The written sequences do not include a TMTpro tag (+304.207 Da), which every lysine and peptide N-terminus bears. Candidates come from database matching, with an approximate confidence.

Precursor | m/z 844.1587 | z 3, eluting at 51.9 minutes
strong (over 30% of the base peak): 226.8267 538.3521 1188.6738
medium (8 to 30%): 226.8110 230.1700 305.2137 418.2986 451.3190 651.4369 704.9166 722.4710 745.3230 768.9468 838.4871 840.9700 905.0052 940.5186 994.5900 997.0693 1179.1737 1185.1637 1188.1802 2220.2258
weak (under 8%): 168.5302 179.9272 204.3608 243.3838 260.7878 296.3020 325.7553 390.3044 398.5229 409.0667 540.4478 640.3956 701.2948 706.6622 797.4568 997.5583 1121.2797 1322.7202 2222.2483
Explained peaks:
m/z 538.3521: y2
m/z 940.5186: b12++
m/z 997.0693: b13++
m/z 651.4369: y3
m/z 838.4871: precursor-NH3+++
m/z 451.3190: y1
m/z 905.0052: b11++
m/z 840.9700: b10++
m/z 722.4710: y4
m/z 418.2986: b1
m/z 994.5900: y7
m/z 768.9468: b8++
m/z 305.2137: cleaved tag
m/z 704.9166: b7++
m/z 797.4568: b9++
m/z 640.3956: b6++
m/z 997.5583: y13-H2O++
m/z 390.3044: a1
m/z 1322.7202: y10
Candidate peptides:
* ITQKEAEQGSQAISK - very strong, 99%
Elemental formula: C91[13C]21H191N23[15N]6O35 | Calculated monoisotopic mass: 2529.4584 Da | Error: -1.6 ppm | Intensity explained: 37% | Backbone bonds with an ion: 11 of 14 | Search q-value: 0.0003 | Residues whose order the peaks leave open: T2-E5

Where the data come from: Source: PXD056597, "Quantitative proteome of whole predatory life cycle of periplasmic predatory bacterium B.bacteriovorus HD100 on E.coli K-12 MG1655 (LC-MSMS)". Species sampled: Bdellovibrio bacteriovorus HD100. Recorded for this sample: strain: HD100 and K-12 MG1655; material: cell pellet; genotype: wild type; medium: Ca/HEPES buffer. Digestion enzyme: trypsin. The measurements were made on Orbitrap Fusion Lumos.